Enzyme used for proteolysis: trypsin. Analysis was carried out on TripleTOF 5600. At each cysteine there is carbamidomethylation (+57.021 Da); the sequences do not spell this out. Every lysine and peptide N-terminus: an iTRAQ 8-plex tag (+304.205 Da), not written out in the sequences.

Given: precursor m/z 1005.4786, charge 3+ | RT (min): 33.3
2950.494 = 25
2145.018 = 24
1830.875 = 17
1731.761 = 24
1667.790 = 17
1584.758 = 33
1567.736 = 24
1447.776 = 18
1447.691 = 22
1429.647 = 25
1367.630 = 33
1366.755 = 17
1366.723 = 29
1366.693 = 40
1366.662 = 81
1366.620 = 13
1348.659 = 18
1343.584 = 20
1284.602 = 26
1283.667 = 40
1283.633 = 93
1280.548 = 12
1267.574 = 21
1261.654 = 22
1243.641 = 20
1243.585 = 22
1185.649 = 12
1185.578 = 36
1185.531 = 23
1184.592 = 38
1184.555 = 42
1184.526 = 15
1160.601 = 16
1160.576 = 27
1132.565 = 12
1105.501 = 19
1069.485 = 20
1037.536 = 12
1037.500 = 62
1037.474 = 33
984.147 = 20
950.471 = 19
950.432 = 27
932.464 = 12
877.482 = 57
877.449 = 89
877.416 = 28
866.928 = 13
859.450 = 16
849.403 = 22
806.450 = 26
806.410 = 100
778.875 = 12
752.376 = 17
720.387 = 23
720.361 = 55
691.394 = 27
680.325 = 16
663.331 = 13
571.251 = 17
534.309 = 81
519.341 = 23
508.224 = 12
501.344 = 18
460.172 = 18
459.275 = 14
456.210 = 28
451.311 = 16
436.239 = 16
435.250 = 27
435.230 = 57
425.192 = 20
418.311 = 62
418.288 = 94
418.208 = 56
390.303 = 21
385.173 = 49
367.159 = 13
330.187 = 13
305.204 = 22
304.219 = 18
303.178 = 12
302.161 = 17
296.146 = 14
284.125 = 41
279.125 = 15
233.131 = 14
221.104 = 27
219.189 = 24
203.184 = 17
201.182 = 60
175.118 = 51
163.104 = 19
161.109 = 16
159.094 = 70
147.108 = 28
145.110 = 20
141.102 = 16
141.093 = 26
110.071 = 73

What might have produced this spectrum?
{"ITGDDAPGETWHM(ox)VFSTEGEVPYR": 0.99}

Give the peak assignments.
110.07	Imm-H
159.09	Imm-W
175.12	y1
284.13	int(DAP)
385.17	int(PGET)
390.30	a1
418.21	y3-NH3
425.19	int(TWH)
435.23	y3
519.34	b2
534.31	y4
571.25	int(PGETW)
691.39	b4
720.36	y6
806.41	b5
849.40	y7
859.45	b6-H2O
877.42	y14++
877.45	b6
932.46	y8-H2O
950.47	y8
984.15	precursor-CH4SO+++
1037.50	y9
1069.49	y18++
1160.58	b9
1184.56	y10
1283.63	y11
1366.66	y12-CH4SO
1447.69	b11
1567.74	y13
1584.76	b12
1667.79	b13-CH4SO
1731.76	b13
1830.88	b14

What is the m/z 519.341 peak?
m/z 519.341, ion b2, the first 2 residues (IT), charge 1+.

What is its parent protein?
Ferredoxin--NADP reductase, chloroplastic (Ahy_A01g003976, A0A445EUV7), residues 97 to 120; the same sequence is also encoded elsewhere (other genes: 1).

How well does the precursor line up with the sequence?
Against the calculated m/z of 1005.4763, the error is +2.3 ppm.